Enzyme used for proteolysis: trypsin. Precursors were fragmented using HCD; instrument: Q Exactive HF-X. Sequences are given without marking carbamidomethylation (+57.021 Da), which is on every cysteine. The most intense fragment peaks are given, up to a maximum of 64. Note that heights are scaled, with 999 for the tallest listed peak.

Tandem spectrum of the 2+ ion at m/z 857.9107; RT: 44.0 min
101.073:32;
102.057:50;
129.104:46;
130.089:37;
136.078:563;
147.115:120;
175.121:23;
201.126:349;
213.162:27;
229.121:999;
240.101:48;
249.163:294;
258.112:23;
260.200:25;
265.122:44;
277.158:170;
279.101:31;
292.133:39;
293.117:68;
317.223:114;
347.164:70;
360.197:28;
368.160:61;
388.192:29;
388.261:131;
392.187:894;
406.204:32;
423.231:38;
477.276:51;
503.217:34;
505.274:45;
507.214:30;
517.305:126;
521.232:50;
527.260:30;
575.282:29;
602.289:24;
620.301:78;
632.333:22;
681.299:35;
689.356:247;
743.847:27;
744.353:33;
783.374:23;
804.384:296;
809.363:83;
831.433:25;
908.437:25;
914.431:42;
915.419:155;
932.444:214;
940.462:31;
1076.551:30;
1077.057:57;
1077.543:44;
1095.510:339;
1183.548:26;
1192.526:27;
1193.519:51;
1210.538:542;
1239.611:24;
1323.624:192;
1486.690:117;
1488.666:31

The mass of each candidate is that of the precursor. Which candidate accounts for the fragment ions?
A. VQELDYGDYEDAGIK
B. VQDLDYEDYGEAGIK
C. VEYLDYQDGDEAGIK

It is C, VEYLDYQDGDEAGIK.

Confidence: good
Explained peaks:
147.115: y1
260.200: y2
317.223: y3
388.261: y4
517.305: y5
632.333: y6
689.356: y7
804.384: y8
932.444: y9
1095.510: y10
1210.538: y11
1323.624: y12
1486.690: y13
743.847: y13^2
229.121: b2
392.187: b3
505.274: b4
620.301: b5
783.374: b6
129.104: y1-18
130.089: y1-17
914.431: y9-18
915.419: y9-17
1192.526: y11-18
1193.519: y11-17
602.289: b5-18
201.126: a2
477.276: a4
240.101: internal-EAG-18
249.163: internal-YL-28
258.112: internal-EAG
265.122: internal-EY-28
277.158: internal-YL
279.101: internal-DY
292.133: internal-YQ
293.117: internal-EY
388.192: internal-EYL-18
406.204: internal-EYL
521.232: internal-EYLD
101.073: imm Q
102.057: imm E
136.078: imm Y
744.353: y13^2+i